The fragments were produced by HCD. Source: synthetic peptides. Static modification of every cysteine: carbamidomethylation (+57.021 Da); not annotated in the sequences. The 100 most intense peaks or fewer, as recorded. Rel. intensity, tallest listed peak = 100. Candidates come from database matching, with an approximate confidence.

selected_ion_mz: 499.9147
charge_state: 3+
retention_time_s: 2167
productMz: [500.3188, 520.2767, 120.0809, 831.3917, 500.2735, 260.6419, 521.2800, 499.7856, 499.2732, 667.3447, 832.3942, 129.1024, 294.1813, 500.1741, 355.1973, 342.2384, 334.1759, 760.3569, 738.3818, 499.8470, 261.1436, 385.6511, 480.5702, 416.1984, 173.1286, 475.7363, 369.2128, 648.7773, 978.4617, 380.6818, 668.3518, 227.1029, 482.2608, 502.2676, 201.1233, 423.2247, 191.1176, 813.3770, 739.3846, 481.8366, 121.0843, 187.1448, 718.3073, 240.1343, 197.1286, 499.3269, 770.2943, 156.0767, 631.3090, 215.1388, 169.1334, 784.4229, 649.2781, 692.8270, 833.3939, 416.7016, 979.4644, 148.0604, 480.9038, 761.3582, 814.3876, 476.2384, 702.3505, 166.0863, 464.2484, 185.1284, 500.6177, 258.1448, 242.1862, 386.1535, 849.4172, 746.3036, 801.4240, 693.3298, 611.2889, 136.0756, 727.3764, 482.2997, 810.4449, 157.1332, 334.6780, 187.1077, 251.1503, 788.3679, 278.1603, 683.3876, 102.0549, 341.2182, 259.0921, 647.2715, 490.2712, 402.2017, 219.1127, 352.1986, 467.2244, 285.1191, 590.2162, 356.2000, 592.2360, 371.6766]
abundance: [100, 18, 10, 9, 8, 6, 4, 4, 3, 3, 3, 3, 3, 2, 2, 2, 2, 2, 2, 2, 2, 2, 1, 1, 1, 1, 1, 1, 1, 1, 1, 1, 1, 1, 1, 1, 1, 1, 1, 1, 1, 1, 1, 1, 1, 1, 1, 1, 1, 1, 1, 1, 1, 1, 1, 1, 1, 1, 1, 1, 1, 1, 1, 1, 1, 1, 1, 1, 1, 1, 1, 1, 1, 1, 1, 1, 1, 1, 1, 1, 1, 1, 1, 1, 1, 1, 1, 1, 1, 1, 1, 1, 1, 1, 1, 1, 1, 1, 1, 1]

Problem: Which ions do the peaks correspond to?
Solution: 166.0863 -> y1 +F; 294.1813 -> y2 +K; 423.2247 -> y3 +E; 520.2767 -> y4 +P; 260.6419 -> y4^2+; 667.3447 -> y5 +F; 334.1759 -> y5^2+; 738.3818 -> y6 +A; 692.8270 -> y11^2+; 242.1862 -> b2 +IK; 631.3090 -> b5 +EEM; 760.3569 -> b6 +E; 380.6818 -> b6^2+; 831.3917 -> b7 +A; 416.1984 -> b7^2+; 978.4617 -> b8 +F; 502.2676 -> y4-H2O; 849.4172 -> y7-H2O; 482.2608 -> b4-H2O; 371.6766 -> b6-H2O^2+; 813.3770 -> b7-H2O; 191.1176 -> internal-AF-CO; 219.1127 -> internal-AF; 227.1029 -> internal-PE; 240.1343 -> internal-KE-H2O; 258.1448 -> internal-KE; 259.0921 -> internal-EE; 355.1973 -> internal-PEK; 102.0549 -> imm E; 120.0809 -> imm F; 121.0843 -> imm F iso1; 261.1436 -> y4^2+ iso1; 334.6780 -> y5^2+ iso1; 356.2000 -> internal-PEK iso1; 416.7016 -> b7^2+ iso1; 521.2800 -> y4 iso1; 668.3518 -> y5 iso1; 693.3298 -> y11^2+ iso1; 739.3846 -> y6 iso1; 761.3582 -> b6 iso1; 814.3876 -> b7-H2O iso1; 832.3942 -> b7 iso1; 833.3939 -> b7 iso2; 979.4644 -> b8 iso1

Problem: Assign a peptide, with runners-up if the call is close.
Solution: IKEEMEAFPEKF
Posterior probability: 0.99

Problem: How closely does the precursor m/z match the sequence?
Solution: +0.1 ppm, based on a calculated m/z of 499.9146.